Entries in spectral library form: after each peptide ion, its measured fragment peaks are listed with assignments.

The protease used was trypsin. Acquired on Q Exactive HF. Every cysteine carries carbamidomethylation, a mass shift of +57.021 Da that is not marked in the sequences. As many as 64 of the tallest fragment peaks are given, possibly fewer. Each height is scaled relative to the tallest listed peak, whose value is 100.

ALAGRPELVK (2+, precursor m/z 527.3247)
84.045	15	E-H2O immonium
84.081	61	K-NH3 immonium
86.097	100	L/I immonium
87.056	9	?
102.055	12	E immonium
110.072	12	?
120.081	10	?
129.102	71	y1-H2O
130.086	55	y1-NH3
133.061	7	?
136.075	21	?
141.066	4	?
147.113	91	y1
157.133	79	a2
159.076	4	?
169.061	17	?
175.119	6	?
183.113	9	?
185.128	32	b2
200.139	6	?
210.026	3	?
211.110	7	?
240.134	7	?
242.186	2	?
244.166	5	?
246.180	18	y2
256.166	3	b3
259.094	3	?
283.104	29	?
285.165	3	int AGR
301.114	6	?
310.175	14	?
330.129	6	?
351.165	13	?
359.265	5	y3
368.193	15	?
381.212	11	?
390.740	6	y7-H2O^2
396.187	5	?
404.736	3	b8^2
435.263	7	y8^2
469.289	6	b5
491.804	16	y9^2
492.241	3	?
510.256	16	?
585.362	6	y5
621.287	10	?
624.341	10	?
639.294	24	?
695.383	33	b7
723.412	6	?
724.425	3	?
737.422	3	?
741.427	5	?
752.379	7	?
780.471	12	y7-H2O
781.462	5	y7-NH3
798.480	11	y7
808.467	48	b8
852.495	5	y8-NH3
869.518	42	y8
879.539	27	a9
907.539	22	b9
908.526	10	?
Confidence: near certain

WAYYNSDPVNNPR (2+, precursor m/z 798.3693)
110.072	28	?
115.021	6	?
120.081	20	?
129.102	44	?
130.065	9	?
130.086	9	?
136.076	61	Y immonium
147.113	23	?
159.091	18	W immonium
160.042	9	?
175.119	32	y1
176.020	5	?
178.053	39	?
183.114	7	?
183.149	17	?
185.093	5	?
185.164	10	?
186.089	6	?
187.144	20	?
197.128	5	?
199.182	6	?
201.123	33	?
210.025	68	?
213.085	6	?
213.159	9	?
215.139	10	?
216.097	7	?
229.118	18	?
230.129	18	a2
244.092	15	?
252.036	5	?
258.123	30	b2
261.155	5	?
276.016	6	?
299.138	8	?
312.151	8	int DPV
327.136	5	?
328.160	5	int VNN
340.187	6	?
413.132	5	?
421.184	8	b3
449.235	6	?
601.251	18	?
651.278	5	?
696.378	100	y6
700.306	5	?
804.457	7	?
816.398	5	?
898.422	9	y8
912.442	6	?
918.343	6	?
939.408	25	?
975.392	10	?
1012.471	29	y9
1035.464	6	?
1052.493	25	?
1175.542	22	y10
1222.600	5	?
1223.586	7	?
1261.498	6	?
1338.600	16	y11
1339.576	5	?
1352.633	8	?
1422.509	5	?
Confidence: near certain

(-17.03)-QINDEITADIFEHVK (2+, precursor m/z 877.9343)
129.102	55	y1-H2O
130.086	38	y1-NH3
136.076	49	?
141.102	11	?
147.112	42	y1
159.092	55	?
169.097	18	?
173.128	86	?
175.119	17	?
183.113	17	?
183.149	22	?
187.145	10	?
197.128	12	a2
200.139	76	?
201.123	62	?
203.069	13	?
211.107	14	?
215.103	12	?
215.138	14	?
228.133	45	?
229.118	16	?
230.077	22	?
236.771	10	?
245.077	43	?
246.182	15	y2
282.525	11	?
316.150	45	?
339.165	21	b3
342.091	12	?
343.160	19	int IND
344.146	10	?
359.118	19	int NDE
383.239	15	y3
429.236	13	?
446.260	39	?
454.190	78	b4
470.204	13	?
544.254	12	?
559.343	18	?
583.234	46	b5
630.320	23	?
659.342	18	y5
759.454	22	?
793.386	10	?
797.372	12	b7
829.406	15	?
831.428	14	?
874.490	36	?
875.479	14	?
887.463	17	y7
913.428	22	?
947.473	16	?
951.472	11	?
958.490	41	y8
987.562	42	?
1016.504	15	?
1059.540	100	y9
1102.604	83	?
1155.575	12	?
1172.627	43	y10
1302.714	77	?
1303.685	41	?
1309.656	19	?
1329.709	52	?
Confidence: near certain

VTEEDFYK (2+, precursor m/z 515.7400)
72.081	100	V immonium
74.061	8	T immonium
84.045	6	E-H2O immonium
84.081	13	K-NH3 immonium
86.097	41	?
102.055	7	E immonium
110.071	6	?
120.081	38	F immonium
123.988	4	?
128.107	19	?
129.065	4	?
129.102	14	y1-H2O
130.086	6	y1-NH3
136.076	57	Y immonium
138.092	2	?
141.065	2	?
143.081	3	?
143.117	7	?
147.113	12	y1
148.060	5	?
155.117	5	?
157.133	2	?
159.076	2	?
171.112	3	?
173.128	29	a2
175.119	7	?
183.113	8	b2-H2O
185.129	3	?
185.164	4	?
187.070	7	?
199.180	3	?
200.138	3	?
201.123	17	b2
203.102	4	int TE-CO
205.080	14	?
211.009	5	?
211.579	3	?
213.087	5	int TE-H2O
231.096	6	int TE
241.081	3	?
258.108	4	?
260.138	7	?
283.144	84	int FY-CO
286.139	2	?
288.133	4	?
310.176	14	y2
311.138	17	int FY
319.927	4	?
321.923	4	?
352.150	8	?
356.108	6	int EED-H2O
362.134	2	?
368.159	2	?
374.120	4	int EED
457.246	9	y3
475.172	6	?
528.314	7	?
545.336	4	?
572.271	6	y4
701.312	12	y5
744.387	5	?
812.335	4	?
830.357	16	y6
931.401	11	y7
Confidence: near certain

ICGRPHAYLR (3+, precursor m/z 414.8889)
86.097	100	L/I immonium
88.040	9	?
104.017	2	?
110.071	11	H immonium
112.087	4	R-NH3 immonium
115.087	5	?
120.081	31	?
129.102	40	?
130.086	8	?
131.082	4	?
131.118	5	?
133.044	6	C(cam) immonium
133.061	41	?
136.075	18	Y immonium
143.118	2	?
147.113	12	?
157.133	6	?
158.092	4	y1-NH3
159.076	10	?
169.134	9	?
173.129	5	?
175.119	49	y1
193.064	4	?
197.129	6	?
197.165	5	?
201.123	8	?
203.103	3	?
211.721	3	?
226.156	2	?
232.111	4	?
235.144	4	?
242.013	2	?
244.165	14	?
248.070	6	?
259.038	3	?
273.120	4	?
276.064	14	?
284.124	5	?
290.146	5	?
300.669	4	?
301.191	6	?
310.175	4	?
330.187	3	y5^2
340.159	3	?
344.978	4	?
374.161	5	int CGR
378.714	4	y6^2
401.216	2	?
407.694	4	?
421.692	4	?
451.269	3	y3
453.208	36	?
472.278	5	?
473.280	6	?
485.272	27	y8^2
522.304	5	y4
552.277	30	?
556.776	10	y9-NH3^2
565.287	88	y9^2
588.346	21	?
600.331	9	?
681.317	8	?
701.431	9	?
756.416	14	y6
Confidence: near certain

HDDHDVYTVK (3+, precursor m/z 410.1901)
86.097	100	?
87.056	10	?
88.040	24	D immonium
101.071	8	?
104.053	4	?
110.072	70	H immonium
113.071	4	?
115.050	3	?
120.081	13	?
129.102	79	y1-H2O
130.049	5	?
130.086	55	y1-NH3
133.043	5	?
136.076	51	Y immonium
143.118	5	?
147.113	63	y1
157.097	3	?
157.134	5	?
158.092	13	?
159.113	4	?
171.149	14	?
173.128	17	int TV-CO
175.120	16	?
185.165	10	?
187.107	11	?
187.143	8	?
199.180	19	?
201.123	10	int TV
211.962	9	?
213.159	4	?
215.138	3	?
217.082	4	?
239.095	45	?
244.165	33	?
246.181	14	y2
247.108	4	?
248.160	10	?
253.093	39	b2
274.614	13	?
303.065	4	?
310.606	75	b5^2
331.210	10	?
346.140	28	?
346.182	3	?
347.229	9	y3
360.141	34	b6^2
368.119	15	b3
418.670	4	?
427.674	4	?
441.670	11	b7^2
483.190	11	b8-H2O^2
510.290	11	y4
544.315	4	?
593.274	19	?
606.290	4	?
619.333	4	?
620.204	22	b5
621.303	11	?
634.328	4	?
706.355	9	?
714.341	8	?
719.260	18	?
724.387	3	y6
882.334	3	b7
Confidence: near certain